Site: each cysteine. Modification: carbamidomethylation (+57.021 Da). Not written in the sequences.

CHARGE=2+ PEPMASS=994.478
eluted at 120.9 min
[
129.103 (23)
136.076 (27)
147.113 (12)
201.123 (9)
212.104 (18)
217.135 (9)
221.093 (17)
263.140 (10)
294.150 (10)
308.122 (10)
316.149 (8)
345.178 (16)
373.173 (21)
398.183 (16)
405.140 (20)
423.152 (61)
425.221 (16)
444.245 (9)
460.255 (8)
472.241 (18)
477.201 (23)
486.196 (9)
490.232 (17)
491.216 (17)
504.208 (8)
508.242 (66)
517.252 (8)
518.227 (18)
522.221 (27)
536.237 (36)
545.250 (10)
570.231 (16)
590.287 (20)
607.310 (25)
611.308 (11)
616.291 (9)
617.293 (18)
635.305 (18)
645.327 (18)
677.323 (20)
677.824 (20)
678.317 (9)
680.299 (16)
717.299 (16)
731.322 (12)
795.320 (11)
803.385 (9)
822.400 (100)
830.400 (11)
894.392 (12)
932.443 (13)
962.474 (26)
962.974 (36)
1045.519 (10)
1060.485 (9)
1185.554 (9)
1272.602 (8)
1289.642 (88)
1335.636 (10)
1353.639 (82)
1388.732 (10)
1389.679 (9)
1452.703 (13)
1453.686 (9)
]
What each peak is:
ion	m/z
y1 +K	147.113
y2 +M[Oxidation]	294.150
y5 +EEQ	680.299
y6 +D	795.320
y7 +V	894.392
y11	1353.639
y11²⁺	677.323
y12 +V	1452.703
b2 +YG	221.093
b3 +S	308.122
b4 +D	423.152
b5 +I	536.237
b6 +V	635.305
y1-H2O	129.103
y6-CH4SO	731.322
y9-CH4SO	1045.519
y11-CH4SO	1289.642
y11-H2O	1335.636
y11-CH4SO²⁺	645.327
b4-H2O	405.140
b5-H2O	518.227
b6-H2O	617.293
a5	508.242
a6	607.310
prec-CH4SO²⁺	962.474
int(SDI)	316.149
int(GSDI)	373.173
int(PFSK)	460.255
int(KVDE)	472.241
imm(Y)	136.076
y11²⁺+i	677.824
prec-CH4SO²⁺+i	962.974
Proposed peptides:
* YGSDIVPFSKVDEEQM[Oxidation]K (very high, 99%)
PTMs: oxidation on M16 | Chemical formula: C87H134N20O31S | Monoisotopic mass: 1986.9245 Da | Matched intensity: 62% | From protein: X-ray repair cross-complementing protein 5 (XRCC5, P13010) | Residues: 316-332 | Taxon: Homo sapiens | Residues whose order the peaks leave open: Y1-G2, P7-K10, E13-Q15

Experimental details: The sample material stems from Homo sapiens. Experimental condition: material: cell line; strain: IOSE397. Proteolytic enzyme: trypsin. The data were collected using HCD fragmentation.